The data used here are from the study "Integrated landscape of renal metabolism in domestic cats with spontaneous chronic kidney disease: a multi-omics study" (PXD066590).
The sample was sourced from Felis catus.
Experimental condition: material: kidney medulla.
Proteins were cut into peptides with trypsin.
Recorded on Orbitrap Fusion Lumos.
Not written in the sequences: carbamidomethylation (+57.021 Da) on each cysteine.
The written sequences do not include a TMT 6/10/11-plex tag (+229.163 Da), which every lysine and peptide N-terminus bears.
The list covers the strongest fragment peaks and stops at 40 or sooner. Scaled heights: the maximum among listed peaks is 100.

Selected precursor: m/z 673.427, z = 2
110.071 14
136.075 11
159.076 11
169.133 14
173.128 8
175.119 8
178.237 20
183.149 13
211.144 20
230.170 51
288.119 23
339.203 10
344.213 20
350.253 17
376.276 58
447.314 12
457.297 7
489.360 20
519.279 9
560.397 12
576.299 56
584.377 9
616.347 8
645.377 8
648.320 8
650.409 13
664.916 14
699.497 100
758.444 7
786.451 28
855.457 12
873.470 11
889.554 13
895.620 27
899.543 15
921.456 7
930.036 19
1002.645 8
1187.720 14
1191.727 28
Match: NISEIIAK, 99%
Modified residues: only the fixed ones
Chemical formula: C55[13C]8H110N12[15N]2O17
Protein match: V-type proton ATPase subunit C (ATP6V1C1, A0ABI7Y5Y2)
Position in protein: 120-127
Measured neutral mass: 1344.839 Da
Order not fixed by the main ion series: S3-I5
Fragment assignments: 376.28 y1 | 230.17 cleaved tag | 786.45 b5 | 344.21 b1 | 899.54 b6 | 664.92 p-NH3++ | 889.55 y6 | 447.31 y2 | 560.40 y3 | 1002.65 y7 | 457.30 b2